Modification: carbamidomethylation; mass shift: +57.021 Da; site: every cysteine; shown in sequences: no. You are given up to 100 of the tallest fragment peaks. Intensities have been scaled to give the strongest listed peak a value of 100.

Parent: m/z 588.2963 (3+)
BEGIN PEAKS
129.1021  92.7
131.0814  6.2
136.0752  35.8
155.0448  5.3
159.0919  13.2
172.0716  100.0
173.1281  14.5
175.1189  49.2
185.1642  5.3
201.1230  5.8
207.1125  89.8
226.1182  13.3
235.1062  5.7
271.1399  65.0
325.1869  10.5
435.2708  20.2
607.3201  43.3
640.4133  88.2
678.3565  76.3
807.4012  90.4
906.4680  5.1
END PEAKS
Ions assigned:
172.0716  b_2
807.4012  y_7
678.3565  y_6
175.1189  y_1
607.3201  y_5
435.2708  y_3
155.0448  b_2-NH3
906.4680  y_8
Possible sequences: {"GNLLMEQAVEAGDIFR": "90%"}
Modified residues: none; Calculated monoisotopic mass: 1761.8720 Da; Bonds covered: 7 of 15; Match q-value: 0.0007; Protein: Isocitrate dehydrogenase [NADP] (CRX57_26675, A0A2C5WGF9); Residues whose order the peaks leave open: G1-N2, L3-A8, G12-D13, I14-F15

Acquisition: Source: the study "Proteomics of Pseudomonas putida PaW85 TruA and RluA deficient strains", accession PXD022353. The biological material was derived from Pseudomonas putida KT2440. Recorded for this sample: strain: PaW85 (KT2440 isogenic); material: whole cells; genotype: truA deletion; medium: M9 glucose + casamino acids; time: mid-log phase. Peptides were generated by digestion with trypsin. The instrument was LTQ Orbitrap XL.